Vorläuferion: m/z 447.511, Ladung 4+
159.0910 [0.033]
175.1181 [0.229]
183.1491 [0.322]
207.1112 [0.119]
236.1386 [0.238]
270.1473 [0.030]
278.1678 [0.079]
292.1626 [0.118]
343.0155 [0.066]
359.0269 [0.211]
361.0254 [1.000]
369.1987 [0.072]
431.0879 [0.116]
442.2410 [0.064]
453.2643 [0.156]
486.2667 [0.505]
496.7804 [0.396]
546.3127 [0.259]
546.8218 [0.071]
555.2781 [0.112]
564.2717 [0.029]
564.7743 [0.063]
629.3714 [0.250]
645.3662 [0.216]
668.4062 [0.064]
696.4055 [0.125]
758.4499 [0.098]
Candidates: {"LRDTPIVSFINKLDR": 0.99}
Modified residues: none | Theoretical neutral mass: 1786.0101 Da | Share of listed intensity explained: 43% | Bond coverage: 8 of 14 | Protein's organism: Pseudomonas putida
Fragment ions: 175.1181 y1 | 292.1626 b5++ | 453.2643 y7++ | 486.2667 b4 | 496.7804 y8++ | 546.3127 y9++ | 645.3662 y5 | 668.4062 a6 | 696.4055 b6 | 758.4499 y6

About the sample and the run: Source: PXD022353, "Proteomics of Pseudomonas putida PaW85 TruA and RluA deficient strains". Taxon: Pseudomonas putida KT2440. Conditions of this sample: strain: PaW85 (KT2440 isogenic); material: whole cells; genotype: wild type; medium: M9 glucose + casamino acids; time: mid-log phase. For digestion, trypsin was used. The instrument was LTQ Orbitrap XL.